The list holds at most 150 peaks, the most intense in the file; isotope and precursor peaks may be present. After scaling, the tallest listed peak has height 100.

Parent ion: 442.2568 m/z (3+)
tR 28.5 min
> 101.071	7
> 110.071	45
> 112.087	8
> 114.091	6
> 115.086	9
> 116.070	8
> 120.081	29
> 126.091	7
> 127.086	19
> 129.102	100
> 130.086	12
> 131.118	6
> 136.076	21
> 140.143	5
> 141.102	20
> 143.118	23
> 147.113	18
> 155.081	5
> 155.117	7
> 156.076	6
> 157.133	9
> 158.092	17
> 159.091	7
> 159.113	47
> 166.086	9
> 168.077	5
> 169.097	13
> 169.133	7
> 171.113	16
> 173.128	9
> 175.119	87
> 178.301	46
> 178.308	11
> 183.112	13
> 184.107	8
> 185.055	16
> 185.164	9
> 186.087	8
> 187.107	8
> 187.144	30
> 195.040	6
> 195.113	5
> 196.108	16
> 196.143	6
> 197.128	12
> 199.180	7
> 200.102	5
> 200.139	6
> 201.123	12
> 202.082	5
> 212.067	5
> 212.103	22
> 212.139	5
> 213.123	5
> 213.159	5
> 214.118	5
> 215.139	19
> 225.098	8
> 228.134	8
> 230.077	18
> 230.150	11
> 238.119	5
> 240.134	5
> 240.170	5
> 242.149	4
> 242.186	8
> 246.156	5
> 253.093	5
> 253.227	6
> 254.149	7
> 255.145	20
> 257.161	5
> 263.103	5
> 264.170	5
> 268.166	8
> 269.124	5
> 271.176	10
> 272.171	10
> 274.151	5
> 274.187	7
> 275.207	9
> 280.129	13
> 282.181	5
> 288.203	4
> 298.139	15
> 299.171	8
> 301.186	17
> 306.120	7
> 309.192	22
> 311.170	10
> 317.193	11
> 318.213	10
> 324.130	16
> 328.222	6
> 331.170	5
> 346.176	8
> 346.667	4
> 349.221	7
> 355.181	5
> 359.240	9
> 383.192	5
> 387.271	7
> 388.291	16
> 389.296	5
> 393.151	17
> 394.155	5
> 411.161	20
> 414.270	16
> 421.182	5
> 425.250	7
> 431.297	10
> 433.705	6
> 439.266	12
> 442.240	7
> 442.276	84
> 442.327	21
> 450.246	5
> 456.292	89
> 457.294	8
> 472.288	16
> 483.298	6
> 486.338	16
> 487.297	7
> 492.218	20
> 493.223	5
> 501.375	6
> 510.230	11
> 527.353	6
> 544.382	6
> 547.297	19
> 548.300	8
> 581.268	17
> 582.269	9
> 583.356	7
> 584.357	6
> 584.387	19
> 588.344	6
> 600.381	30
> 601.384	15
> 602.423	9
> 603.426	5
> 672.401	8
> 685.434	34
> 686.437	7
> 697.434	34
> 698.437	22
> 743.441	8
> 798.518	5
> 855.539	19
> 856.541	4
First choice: no reliable match

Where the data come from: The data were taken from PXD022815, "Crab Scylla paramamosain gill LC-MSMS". Sample organism: Scylla paramamosain. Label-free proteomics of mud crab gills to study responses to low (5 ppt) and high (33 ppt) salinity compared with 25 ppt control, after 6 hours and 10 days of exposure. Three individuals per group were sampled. Proteins were cut into peptides with trypsin. Instrument = Orbitrap Fusion Lumos; fragmentation = HCD.